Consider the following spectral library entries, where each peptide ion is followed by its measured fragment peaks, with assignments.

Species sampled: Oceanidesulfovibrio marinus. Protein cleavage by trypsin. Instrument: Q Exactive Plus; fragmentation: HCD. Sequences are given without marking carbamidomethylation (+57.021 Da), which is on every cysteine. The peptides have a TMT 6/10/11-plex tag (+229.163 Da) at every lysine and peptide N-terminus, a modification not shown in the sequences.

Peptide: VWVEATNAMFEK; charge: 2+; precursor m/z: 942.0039
104.720 | 11;
104.724 | 8;
104.775 | 8;
104.780 | 6;
110.071 | 10;
120.081 | 6 imm F;
136.076 | 5;
173.150 | 6;
175.156 | 6;
176.160 | 9;
188.159 | 4;
230.170 | 100 tag ion;
248.181 | 8;
301.243 | 31 a1;
329.238 | 69 b1;
343.254 | 7;
349.243 | 6;
376.275 | 57 y1;
377.238 | 17;
490.317 | 6;
505.317 | 12 y2;
515.317 | 37 b2;
530.350 | 14;
579.312 | 6;
586.392 | 5 a3;
614.386 | 26 b3;
618.378 | 9;
652.386 | 12 y3;
686.372 | 4;
715.449 | 6;
743.428 | 26 b4;
744.885 | 8;
749.418 | 5;
772.479 | 7;
783.426 | 10 y4;
814.464 | 15 b5;
854.464 | 62 y5;
875.515 | 16;
910.017 | 4;
910.506 | 4;
911.018 | 5;
915.515 | 13 b6;
919.500 | 5;
920.494 | 7;
927.491 | 10;
927.824 | 10;
933.000 | 19 prec-H2O²⁺;
933.498 | 25 prec-NH3²⁺;
969.490 | 23;
1008.500 | 10;
1030.539 | 32;
1070.539 | 16;
1101.579 | 6;
1134.596 | 5;
1141.575 | 15;
1232.613 | 6;
1270.617 | 17;
1369.689 | 11;
1489.761 | 4;
1508.723 | 6;
1555.766 | 14;
1654.828 | 4;
1724.861 | 5;
1725.875 | 14
Certainty: probable

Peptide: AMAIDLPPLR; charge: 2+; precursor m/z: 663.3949
102.055 | 3;
110.071 | 5;
120.081 | 37;
136.076 | 11;
158.092 | 3 y1-NH3;
175.119 | 33 y1;
176.159 | 2;
182.081 | 7;
183.149 | 3 int LP-CO;
199.107 | 3;
205.097 | 6;
211.144 | 4 int LP;
227.102 | 5;
230.170 | 32 tag ion;
239.102 | 6;
248.180 | 7;
273.212 | 6 a1;
274.187 | 3;
301.207 | 17 b1;
315.259 | 3;
343.253 | 8;
368.229 | 4 y3-NH3;
376.275 | 16;
385.255 | 3 y3;
386.171 | 3;
394.721 | 5;
404.252 | 2 a2;
420.742 | 11;
422.275 | 5;
432.247 | 10 b2;
433.297 | 4;
465.281 | 15 y4-NH3;
467.300 | 2;
473.327 | 5;
482.308 | 16 y4;
503.284 | 12 b3;
545.273 | 3;
562.342 | 5;
568.365 | 5;
592.351 | 4;
595.392 | 100 y5;
606.349 | 8;
616.368 | 7 b4;
635.335 | 2;
691.381 | 2;
710.420 | 3 y6;
730.389 | 4;
731.395 | 85 b5;
762.433 | 2;
788.434 | 7;
823.506 | 3 y7;
840.477 | 10;
842.455 | 4;
844.479 | 19 b6;
891.476 | 7;
894.541 | 5 y8;
939.545 | 5;
1025.580 | 6 y9;
1038.546 | 4;
1096.617 | 4;
1167.652 | 5;
1168.654 | 9;
1170.663 | 8;
1171.661 | 8
Certainty: confident

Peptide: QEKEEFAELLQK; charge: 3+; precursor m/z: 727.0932
101.071 | 9 imm Q;
110.071 | 8;
120.081 | 21 imm F;
136.076 | 51;
175.119 | 33;
176.159 | 10;
181.767 | 8;
230.170 | 79 tag ion;
248.180 | 9;
258.108 | 17;
358.228 | 15 b1;
376.275 | 69 y1;
388.186 | 8;
409.228 | 8;
415.226 | 9;
433.297 | 17;
442.257 | 9;
487.274 | 8 b2;
504.334 | 70 y2;
522.312 | 13;
537.813 | 8;
544.290 | 12;
545.333 | 11;
551.811 | 46 b5²⁺;
572.316 | 9;
583.392 | 42;
610.326 | 14;
611.347 | 11;
617.417 | 56 y3;
625.345 | 34 b6²⁺;
635.356 | 16;
660.863 | 39 b7²⁺;
662.404 | 14;
667.335 | 9;
694.375 | 8;
708.392 | 16;
711.387 | 14;
721.088 | 26 prec-H2O³⁺;
721.418 | 44 prec-NH3³⁺;
724.886 | 8;
725.385 | 100 b8²⁺;
730.500 | 26 y4;
744.690 | 11;
781.926 | 63 b9²⁺;
782.046 | 10;
782.722 | 9;
829.447 | 8;
838.469 | 38 b10²⁺;
839.085 | 9;
846.997 | 14 y10²⁺;
847.458 | 10;
859.543 | 21 y5;
871.470 | 28;
902.501 | 17 b11²⁺;
910.573 | 8;
911.515 | 11 y11²⁺;
930.587 | 15 y6;
931.490 | 11;
970.538 | 8;
975.550 | 13;
1003.057 | 9;
1011.070 | 52;
1011.570 | 76;
1077.657 | 10 y7
Certainty: confident